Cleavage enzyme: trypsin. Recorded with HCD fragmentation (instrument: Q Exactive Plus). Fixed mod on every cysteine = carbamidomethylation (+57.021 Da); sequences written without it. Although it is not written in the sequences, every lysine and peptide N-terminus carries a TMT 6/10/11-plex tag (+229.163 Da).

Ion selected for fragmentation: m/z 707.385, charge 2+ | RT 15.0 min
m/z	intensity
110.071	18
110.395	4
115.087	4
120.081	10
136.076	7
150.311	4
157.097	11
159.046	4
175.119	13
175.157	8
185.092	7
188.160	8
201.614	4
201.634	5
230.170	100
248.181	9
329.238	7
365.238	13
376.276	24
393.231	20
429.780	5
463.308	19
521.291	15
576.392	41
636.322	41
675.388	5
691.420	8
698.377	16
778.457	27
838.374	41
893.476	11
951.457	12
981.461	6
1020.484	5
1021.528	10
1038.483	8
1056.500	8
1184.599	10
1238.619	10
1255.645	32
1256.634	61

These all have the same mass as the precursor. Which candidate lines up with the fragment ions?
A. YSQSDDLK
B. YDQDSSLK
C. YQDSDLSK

Candidate C.

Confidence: 0.99
Fragment ions: immonium Y 136.076 | tag ion 230.170 | a1 365.238 | y1 376.276 | b1 393.231 | y2 463.308 | b2 521.291 | y3 576.392 | b3 636.322 | y4 691.420 | p-H2O++ 698.377 | y5 778.457 | b5 838.374 | y6 893.476 | b6 951.457 | b7-H2O 1020.484 | y7 1021.528 | b7 1038.483